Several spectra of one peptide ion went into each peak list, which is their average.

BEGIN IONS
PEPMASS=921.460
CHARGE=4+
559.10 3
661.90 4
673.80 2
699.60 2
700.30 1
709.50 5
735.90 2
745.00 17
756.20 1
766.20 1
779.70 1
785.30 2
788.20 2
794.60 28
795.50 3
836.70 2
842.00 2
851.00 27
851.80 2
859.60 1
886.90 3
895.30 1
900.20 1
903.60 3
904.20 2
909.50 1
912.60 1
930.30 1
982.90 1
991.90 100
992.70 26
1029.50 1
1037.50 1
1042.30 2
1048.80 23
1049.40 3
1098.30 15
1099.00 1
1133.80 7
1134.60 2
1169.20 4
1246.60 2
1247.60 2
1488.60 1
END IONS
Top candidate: GDATDVSGAEQTDVAAVLPITQEAVEEAKPITEEAK
Estimated probability: 90%
Mods: none | Chemical formula: C156H256N40O62 | Intensity explained: 78% | Backbone bonds with an ion: 9 of 35 | Organism: Schizosaccharomyces pombe | Stretches of unproven order: G1-V6, S7-E10, Q11-V14, P19-I20, Q22-K36
Labelled peaks:
m/z 559.10: b6
m/z 661.90: y18^3
m/z 709.50: b15^2
m/z 745.00: b16^2
m/z 794.60: b17^2
m/z 836.70: y15^2
m/z 851.00: b18^2
m/z 886.90: y16^2
m/z 903.60: b10
m/z 991.90: y18^2
m/z 1042.30: y30^3
m/z 1048.80: y19^2
m/z 1098.30: y20^2
m/z 1133.80: y21^2
m/z 1169.20: y22^2

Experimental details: The material is from Schizosaccharomyces pombe. Fragmented by CID. Expect fragment mass errors of up to 0.5 m/z.